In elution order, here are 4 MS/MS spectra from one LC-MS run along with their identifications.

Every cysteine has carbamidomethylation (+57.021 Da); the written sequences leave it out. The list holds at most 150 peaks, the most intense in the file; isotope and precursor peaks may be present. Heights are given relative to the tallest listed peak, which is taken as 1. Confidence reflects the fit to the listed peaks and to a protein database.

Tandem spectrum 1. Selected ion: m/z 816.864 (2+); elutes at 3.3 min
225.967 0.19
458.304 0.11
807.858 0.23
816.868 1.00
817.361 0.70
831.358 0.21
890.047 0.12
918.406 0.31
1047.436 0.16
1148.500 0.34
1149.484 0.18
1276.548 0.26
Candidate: PSTAQTESGGGGGGGGGGGGK
Probability correct: 90%
Monoisotopic mass: 1631.7136 Da
Identified fragments:
807.86  parent-H2O²⁺
831.36  y13
918.41  y14
1047.44  y15
1148.50  y16
1276.55  y17

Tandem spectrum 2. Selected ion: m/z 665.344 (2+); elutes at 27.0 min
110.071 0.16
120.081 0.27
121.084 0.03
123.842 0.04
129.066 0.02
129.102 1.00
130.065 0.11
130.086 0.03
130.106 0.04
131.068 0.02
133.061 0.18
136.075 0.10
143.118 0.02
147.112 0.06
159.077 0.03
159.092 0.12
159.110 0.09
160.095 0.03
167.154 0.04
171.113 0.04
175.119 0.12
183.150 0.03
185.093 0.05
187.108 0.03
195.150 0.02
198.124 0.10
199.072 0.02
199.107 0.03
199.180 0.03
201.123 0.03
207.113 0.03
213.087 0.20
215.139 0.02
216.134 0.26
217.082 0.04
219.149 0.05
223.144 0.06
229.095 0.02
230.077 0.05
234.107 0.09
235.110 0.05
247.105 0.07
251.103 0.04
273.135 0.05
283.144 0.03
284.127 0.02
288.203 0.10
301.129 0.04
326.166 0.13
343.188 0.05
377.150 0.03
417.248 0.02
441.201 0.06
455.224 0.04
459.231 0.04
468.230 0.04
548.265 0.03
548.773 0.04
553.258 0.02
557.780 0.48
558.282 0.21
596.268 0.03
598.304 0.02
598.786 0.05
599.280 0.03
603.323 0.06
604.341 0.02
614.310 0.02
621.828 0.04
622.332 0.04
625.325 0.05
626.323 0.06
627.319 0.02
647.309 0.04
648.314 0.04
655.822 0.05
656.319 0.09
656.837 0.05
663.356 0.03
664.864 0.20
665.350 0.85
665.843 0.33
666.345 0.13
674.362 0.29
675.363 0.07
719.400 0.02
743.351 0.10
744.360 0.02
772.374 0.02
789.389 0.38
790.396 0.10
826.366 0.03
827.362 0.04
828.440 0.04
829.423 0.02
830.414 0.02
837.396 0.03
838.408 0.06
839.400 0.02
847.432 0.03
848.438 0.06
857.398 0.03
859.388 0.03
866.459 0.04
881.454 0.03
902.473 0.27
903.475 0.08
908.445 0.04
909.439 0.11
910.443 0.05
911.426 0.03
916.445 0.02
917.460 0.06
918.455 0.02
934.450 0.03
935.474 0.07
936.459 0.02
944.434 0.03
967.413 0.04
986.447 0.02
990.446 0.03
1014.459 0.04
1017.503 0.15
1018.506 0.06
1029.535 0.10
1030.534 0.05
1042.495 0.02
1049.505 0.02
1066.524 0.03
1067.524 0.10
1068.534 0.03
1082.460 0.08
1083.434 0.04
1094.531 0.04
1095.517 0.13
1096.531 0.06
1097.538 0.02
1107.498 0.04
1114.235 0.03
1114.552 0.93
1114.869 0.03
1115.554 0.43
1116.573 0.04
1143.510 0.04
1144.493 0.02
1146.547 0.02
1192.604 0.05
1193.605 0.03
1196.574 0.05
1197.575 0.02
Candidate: SKPDIDAWELR
Probability correct: 99%
Monoisotopic mass: 1328.6725 Da
Identified fragments:
159.09  imm. W
160.10  imm. W M+1
175.12  y1
198.12  b2-H2O
199.11  b2-NH3
216.13  b2
288.20  y2
417.25  y3
441.20  internal PDID
548.77  y9-H2O²⁺
557.78  y9²⁺
558.28  y9²⁺ M+1
603.32  y4
621.83  y10²⁺
622.33  y10²⁺ M+1
656.32  b6
674.36  y5
675.36  y5 M+1
789.39  y6
790.40  y6 M+1
902.47  y7
903.48  y7 M+1
1017.50  y8
1018.51  y8 M+1
1114.55  y9
1115.55  y9 M+1

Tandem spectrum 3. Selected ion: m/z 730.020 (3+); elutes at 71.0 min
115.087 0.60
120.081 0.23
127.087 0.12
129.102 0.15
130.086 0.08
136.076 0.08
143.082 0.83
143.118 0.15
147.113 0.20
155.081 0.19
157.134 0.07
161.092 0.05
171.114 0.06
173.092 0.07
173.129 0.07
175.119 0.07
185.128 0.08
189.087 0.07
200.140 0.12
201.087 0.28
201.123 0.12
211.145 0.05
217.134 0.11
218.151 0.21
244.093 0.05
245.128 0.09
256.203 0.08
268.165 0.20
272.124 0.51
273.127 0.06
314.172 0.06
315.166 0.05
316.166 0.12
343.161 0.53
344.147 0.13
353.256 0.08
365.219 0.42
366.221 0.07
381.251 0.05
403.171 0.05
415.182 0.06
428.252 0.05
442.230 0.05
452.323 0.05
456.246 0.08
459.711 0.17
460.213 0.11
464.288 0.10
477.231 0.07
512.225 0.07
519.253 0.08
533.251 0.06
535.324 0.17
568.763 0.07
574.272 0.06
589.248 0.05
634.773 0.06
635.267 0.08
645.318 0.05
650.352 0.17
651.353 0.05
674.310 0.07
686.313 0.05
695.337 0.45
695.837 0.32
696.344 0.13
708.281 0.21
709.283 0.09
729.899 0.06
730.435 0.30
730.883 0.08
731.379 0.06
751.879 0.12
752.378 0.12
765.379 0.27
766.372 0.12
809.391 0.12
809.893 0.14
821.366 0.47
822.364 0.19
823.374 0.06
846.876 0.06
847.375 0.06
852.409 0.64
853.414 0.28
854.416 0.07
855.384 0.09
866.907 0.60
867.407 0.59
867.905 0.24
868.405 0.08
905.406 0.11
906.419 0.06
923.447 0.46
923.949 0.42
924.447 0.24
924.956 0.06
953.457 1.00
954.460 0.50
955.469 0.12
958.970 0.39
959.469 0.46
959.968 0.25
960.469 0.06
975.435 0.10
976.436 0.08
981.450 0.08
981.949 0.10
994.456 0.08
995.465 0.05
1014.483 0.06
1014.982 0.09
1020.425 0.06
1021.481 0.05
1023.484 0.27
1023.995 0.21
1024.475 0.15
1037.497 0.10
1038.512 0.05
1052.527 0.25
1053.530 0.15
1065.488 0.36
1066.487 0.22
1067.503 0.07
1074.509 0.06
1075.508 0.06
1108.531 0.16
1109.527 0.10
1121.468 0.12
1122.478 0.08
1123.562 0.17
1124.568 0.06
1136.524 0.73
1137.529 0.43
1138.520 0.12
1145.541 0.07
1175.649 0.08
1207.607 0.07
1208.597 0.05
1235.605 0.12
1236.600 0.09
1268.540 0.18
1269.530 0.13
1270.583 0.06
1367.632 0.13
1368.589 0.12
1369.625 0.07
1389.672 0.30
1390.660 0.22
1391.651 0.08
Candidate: AAEAIDDIPFAVTSDDAVFAK with a sodium ion in place of a proton (+21.982 Da) (unlocalised)
Probability correct: 90%
Identified fragments:
115.09  a2
120.08  imm. F
129.10  y1-H2O
130.09  y1-NH3
143.08  b2
143.12  internal AV-CO
147.11  y1
157.13  internal AI-CO
161.09  internal TS-CO
171.11  internal AV
173.09  internal AE-CO
185.13  internal AI
189.09  internal TS
200.14  y2-H2O
201.09  internal AE
201.12  y2-NH3
211.15  internal IP
217.13  internal PF-CO
218.15  y2
245.13  internal PF
268.17  y5²⁺
272.12  b3
273.13  b3 M+1
314.17  internal EAI
315.17  a4
316.17  internal PFA
343.16  b4
365.22  y3
366.22  y3 M+1
428.25  a5
456.25  b5
464.29  y4
477.23  y9²⁺
535.32  y5
650.35  y6
651.35  y6 M+1
708.28  b7
709.28  b7 M+1
765.38  y7
809.39  y15²⁺
809.89  y15²⁺ M+1
821.37  b8
822.36  b8 M+1
823.37  b8 M+2
852.41  y8
853.41  y8 M+1
854.42  y8 M+2
866.91  y16²⁺
867.41  y16²⁺ M+1
867.91  y16²⁺ M+2
868.41  y16²⁺ M+3
923.45  y17²⁺
923.95  y17²⁺ M+1
924.45  y17²⁺ M+2
924.96  y17²⁺ M+3
953.46  y9
954.46  y9 M+1
955.47  y9 M+2
958.97  y18²⁺
959.47  y18²⁺ M+1
959.97  y18²⁺ M+2
960.47  y18²⁺ M+3
1014.48  y19-H2O²⁺
1014.98  y19-NH3²⁺
1023.48  y19²⁺
1024.00  y19²⁺ M+1
1037.50  a10
1052.53  y10
1053.53  y10 M+1
1065.49  b10
1066.49  b10 M+1
1108.53  a11
1109.53  a11 M+1
1123.56  y11
1124.57  y11 M+1
1136.52  b11
1137.53  b11 M+1

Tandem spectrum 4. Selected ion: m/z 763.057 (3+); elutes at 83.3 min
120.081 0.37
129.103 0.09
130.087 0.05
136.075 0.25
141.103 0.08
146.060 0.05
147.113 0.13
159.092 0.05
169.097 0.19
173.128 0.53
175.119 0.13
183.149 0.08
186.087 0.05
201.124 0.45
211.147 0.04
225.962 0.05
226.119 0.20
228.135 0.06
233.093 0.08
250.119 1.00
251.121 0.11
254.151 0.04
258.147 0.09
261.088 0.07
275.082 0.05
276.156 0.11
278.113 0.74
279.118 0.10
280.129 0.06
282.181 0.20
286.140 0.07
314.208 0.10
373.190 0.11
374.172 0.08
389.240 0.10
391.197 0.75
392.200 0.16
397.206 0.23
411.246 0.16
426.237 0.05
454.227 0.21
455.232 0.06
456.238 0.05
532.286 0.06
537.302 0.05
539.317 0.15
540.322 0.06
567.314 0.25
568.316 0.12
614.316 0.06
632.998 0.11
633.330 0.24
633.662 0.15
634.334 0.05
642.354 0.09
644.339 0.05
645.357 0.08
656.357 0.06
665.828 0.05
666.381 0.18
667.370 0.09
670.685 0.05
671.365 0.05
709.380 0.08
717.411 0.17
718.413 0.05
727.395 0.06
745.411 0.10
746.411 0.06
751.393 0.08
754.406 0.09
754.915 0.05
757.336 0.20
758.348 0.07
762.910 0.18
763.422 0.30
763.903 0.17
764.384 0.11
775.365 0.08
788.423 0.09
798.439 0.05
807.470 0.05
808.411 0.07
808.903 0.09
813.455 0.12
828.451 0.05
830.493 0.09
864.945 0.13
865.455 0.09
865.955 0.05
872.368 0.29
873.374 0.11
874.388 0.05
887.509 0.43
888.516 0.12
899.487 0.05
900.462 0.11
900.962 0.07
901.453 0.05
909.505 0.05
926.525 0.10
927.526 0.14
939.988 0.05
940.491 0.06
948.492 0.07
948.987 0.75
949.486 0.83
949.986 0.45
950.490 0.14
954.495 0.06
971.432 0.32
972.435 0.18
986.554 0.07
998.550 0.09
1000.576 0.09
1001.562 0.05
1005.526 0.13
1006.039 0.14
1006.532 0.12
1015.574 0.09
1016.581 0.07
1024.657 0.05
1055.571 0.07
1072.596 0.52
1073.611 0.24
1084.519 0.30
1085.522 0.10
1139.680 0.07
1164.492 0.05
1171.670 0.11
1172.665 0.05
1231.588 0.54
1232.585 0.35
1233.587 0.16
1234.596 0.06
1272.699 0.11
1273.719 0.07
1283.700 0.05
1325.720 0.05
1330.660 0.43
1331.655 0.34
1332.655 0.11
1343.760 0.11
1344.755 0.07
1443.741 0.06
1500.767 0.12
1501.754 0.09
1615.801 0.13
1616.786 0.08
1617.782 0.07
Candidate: NYLPAIN(+0.98)GIVFLVDCADHVR
Probability correct: 99%
Monoisotopic mass: 2286.1467 Da
Identified fragments:
120.08  imm. F
136.08  imm. Y
141.10  internal PA-CO
169.10  internal PA
175.12  y1
250.12  a2
251.12  a2 M+1
261.09  b2-NH3
278.11  b2
279.12  b2 M+1
282.18  internal LPA
286.14  internal IN(+0.98)G
373.19  b3-H2O
374.17  b3-NH3
391.20  b3
392.20  b3 M+1
397.21  internal PAIN(+0.98)
411.25  y3
454.23  internal PAIN(+0.98)G
455.23  internal PAIN(+0.98)G M+1
567.31  internal PAIN(+0.98)GI
568.32  internal PAIN(+0.98)GI M+1
665.83  y11²⁺
670.69  y18³⁺
757.34  y6
864.95  y15²⁺
865.46  y15²⁺ M+1
865.96  y15²⁺ M+2
872.37  y7
873.37  y7 M+1
900.46  y16²⁺
900.96  y16²⁺ M+1
939.99  y17-H2O²⁺
940.49  y17-H2O²⁺ M+1
948.99  y17²⁺
949.49  y17²⁺ M+1
949.99  y17²⁺ M+2
950.49  y17²⁺ M+3
971.43  y8
972.44  y8 M+1
1005.53  y18²⁺
1084.52  y9
1085.52  y9 M+1
1231.59  y10
1232.59  y10 M+1
1233.59  y10 M+2
1234.60  y10 M+3
1330.66  y11
1331.66  y11 M+1
1332.66  y11 M+2
1443.74  y12
1500.77  y13
1615.80  y14

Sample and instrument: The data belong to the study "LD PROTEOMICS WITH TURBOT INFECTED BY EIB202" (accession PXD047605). Origin (species): Scophthalmus maximus. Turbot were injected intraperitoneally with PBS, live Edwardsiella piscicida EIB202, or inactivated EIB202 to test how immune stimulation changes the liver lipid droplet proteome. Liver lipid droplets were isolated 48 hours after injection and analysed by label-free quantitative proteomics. Conditions of this sample: material: liver lipid droplets; time: 48 hours post-injection; treatment: PBS injection (control). Digest: trypsin. Setup: Q Exactive HF, HCD.